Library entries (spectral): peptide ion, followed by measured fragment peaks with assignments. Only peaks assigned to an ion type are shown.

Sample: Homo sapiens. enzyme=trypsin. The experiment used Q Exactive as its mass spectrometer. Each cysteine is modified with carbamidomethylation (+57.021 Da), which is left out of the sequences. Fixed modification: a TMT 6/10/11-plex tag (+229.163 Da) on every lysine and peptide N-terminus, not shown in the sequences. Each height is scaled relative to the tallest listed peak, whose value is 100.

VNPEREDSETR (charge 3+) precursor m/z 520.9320
x=443.280 intensity=100.0 label=b2
x=276.166 intensity=99.2 label=y2
x=175.119 intensity=88.9 label=y1
x=230.170 intensity=57.4 label=tag ion
x=492.240 intensity=45.3 label=y4
x=535.276 intensity=45.0 label=b7^2+
x=158.092 intensity=38.0 label=y1-17
x=329.237 intensity=31.4 label=b1
x=643.312 intensity=27.1 label=b9^2+
x=112.087 intensity=25.0 label=immonium R-17
x=607.266 intensity=23.6 label=y5
x=301.243 intensity=21.2 label=a1
x=259.139 intensity=18.9 label=y2-17
x=736.308 intensity=17.2 label=y6
x=578.792 intensity=16.4 label=b8^2+
x=669.375 intensity=15.9 label=b4
x=199.107 intensity=15.5 label=int. PE-28
x=227.102 intensity=13.1 label=int. PE
x=415.285 intensity=10.8 label=a2
x=875.381 intensity=10.4 label=y7-17
Conf.: 99%

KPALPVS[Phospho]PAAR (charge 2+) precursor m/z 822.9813
x=773.992 intensity=100.0 label=parent-98^2+
x=230.169 intensity=65.1 label=tag ion
x=960.558 intensity=55.3 label=y10-98
x=587.426 intensity=52.2 label=b1
x=414.244 intensity=40.2 label=y4
x=868.598 intensity=27.1 label=b4
x=175.118 intensity=22.7 label=y1
x=559.431 intensity=21.6 label=a1
x=679.386 intensity=18.6 label=y7-98
x=755.515 intensity=15.8 label=b3
x=840.603 intensity=10.7 label=a4
x=727.521 intensity=6.3 label=a3
x=615.898 intensity=6.2 label=b8-98^2+
x=169.096 intensity=5.8 label=int. PA
x=1133.739 intensity=5.3 label=b7-98
x=483.266 intensity=4.7 label=y5-98
x=397.218 intensity=4.2 label=y4-17
Conf.: 99%

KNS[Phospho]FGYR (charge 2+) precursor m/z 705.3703
x=656.382 intensity=100.0 label=parent-98^2+
x=230.170 intensity=32.1 label=tag ion
x=175.119 intensity=17.1 label=y1
x=542.272 intensity=11.9 label=y4
x=587.428 intensity=8.4 label=b1
x=770.492 intensity=6.6 label=b3-98
x=158.093 intensity=6.3 label=y1-17
x=487.795 intensity=5.6 label=b5-98^2+
x=611.294 intensity=4.7 label=y5-98
x=112.087 intensity=4.2 label=immonium R-17
x=725.336 intensity=3.8 label=y6-98
x=136.076 intensity=3.8 label=immonium Y
x=395.205 intensity=3.5 label=y3
Conf.: 99%